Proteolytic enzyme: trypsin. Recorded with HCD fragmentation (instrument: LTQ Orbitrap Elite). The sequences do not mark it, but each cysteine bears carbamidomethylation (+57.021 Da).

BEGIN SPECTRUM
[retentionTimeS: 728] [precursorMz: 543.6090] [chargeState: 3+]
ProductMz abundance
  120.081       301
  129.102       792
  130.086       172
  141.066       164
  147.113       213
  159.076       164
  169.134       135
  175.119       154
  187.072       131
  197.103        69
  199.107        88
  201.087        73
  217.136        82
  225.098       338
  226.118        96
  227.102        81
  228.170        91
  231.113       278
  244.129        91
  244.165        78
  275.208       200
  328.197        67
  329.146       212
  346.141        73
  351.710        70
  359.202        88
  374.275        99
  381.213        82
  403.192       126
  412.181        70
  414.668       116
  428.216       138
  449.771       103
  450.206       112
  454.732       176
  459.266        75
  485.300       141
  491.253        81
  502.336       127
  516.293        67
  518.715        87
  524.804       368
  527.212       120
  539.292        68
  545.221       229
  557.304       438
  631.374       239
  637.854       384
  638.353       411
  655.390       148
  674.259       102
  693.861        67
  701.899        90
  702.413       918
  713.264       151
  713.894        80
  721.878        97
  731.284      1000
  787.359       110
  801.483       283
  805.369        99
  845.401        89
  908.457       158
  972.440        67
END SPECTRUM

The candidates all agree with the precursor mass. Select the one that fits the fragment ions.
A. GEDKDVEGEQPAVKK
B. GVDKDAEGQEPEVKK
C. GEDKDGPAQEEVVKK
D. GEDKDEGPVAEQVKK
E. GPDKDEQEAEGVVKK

Best fit: D
The number of matched b and y ions is 6 for A, 3 for B, 6 for C, 15 for D and 3 for E.

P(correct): 99%
Matched peaks: 129.102 is y1-H2O; 130.086 is y1-NH3; 147.113 is y1; 159.076 is a2; 187.072 is b2; 201.087 is int AE; 228.170 is int VK; 244.129 is int DK; 275.208 is y2; 329.146 is int AEQ; 351.710 is y6²⁺; 374.275 is y3; 412.181 is b4-H2O; 414.668 is b8²⁺; 428.216 is int VAEQ; 449.771 is y8²⁺; 485.300 is y4-NH3; 502.336 is y4; 527.212 is b5-H2O; 545.221 is b5; 631.374 is y5; 674.259 is b6; 702.413 is y6; 713.264 is b7-H2O; 721.878 is y13²⁺; 731.284 is b7; 801.483 is y7